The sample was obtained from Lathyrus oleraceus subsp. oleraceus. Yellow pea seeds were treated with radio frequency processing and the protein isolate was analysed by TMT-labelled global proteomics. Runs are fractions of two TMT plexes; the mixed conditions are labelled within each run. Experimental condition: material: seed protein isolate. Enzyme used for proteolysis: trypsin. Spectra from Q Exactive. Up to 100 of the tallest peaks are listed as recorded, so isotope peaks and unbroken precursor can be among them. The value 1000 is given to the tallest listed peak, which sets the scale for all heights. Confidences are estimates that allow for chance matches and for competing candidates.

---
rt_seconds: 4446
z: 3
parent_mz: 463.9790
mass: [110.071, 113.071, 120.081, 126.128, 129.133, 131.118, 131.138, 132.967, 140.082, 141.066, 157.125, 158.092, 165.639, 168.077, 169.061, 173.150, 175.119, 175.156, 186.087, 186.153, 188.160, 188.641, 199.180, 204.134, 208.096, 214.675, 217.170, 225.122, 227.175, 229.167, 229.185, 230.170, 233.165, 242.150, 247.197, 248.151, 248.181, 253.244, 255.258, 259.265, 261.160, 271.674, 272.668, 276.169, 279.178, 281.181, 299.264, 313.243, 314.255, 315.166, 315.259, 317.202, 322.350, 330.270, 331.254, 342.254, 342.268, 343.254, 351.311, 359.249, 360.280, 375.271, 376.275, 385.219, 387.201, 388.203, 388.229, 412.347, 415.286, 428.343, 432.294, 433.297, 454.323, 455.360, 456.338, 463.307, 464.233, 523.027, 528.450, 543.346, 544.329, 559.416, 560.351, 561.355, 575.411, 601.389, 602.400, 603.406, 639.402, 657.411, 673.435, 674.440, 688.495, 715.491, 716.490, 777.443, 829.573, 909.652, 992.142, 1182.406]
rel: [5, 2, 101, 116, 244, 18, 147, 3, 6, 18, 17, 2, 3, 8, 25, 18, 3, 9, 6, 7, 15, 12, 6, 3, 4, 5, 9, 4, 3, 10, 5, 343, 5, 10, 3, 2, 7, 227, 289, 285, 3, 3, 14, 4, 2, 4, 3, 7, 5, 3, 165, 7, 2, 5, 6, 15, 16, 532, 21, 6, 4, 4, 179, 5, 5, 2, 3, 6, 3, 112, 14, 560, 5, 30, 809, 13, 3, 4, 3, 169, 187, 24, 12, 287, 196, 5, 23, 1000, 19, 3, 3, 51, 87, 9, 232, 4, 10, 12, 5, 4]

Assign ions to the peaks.
120.081 F immonium
126.128 reporter
129.133 reporter
131.138 reporter
158.092 int. QG-CO
186.087 int. QG
188.641 y1++
199.180 int. II-CO
227.175 int. II
230.170 tag ion
233.165 int. IF-CO
242.150 int. IQ
261.160 int. IF
272.668 y3-NH3++
281.181 y3++
315.259 a1
343.254 b1
359.249 y1-NH3
376.275 y1
415.286 y2-H2O
428.343 a2
433.297 y2
456.338 b2
543.346 y3-H2O
544.329 y3-NH3
561.355 y3
575.411 a3
603.406 b3
657.411 y4-NH3
674.440 y4
688.495 a4
716.490 b4
829.573 b5

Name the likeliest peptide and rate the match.
(tmt)-LIFIIQGK(tmt)
Probability correct: 99%

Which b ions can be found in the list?
b1, b2, b3, b4 and b5.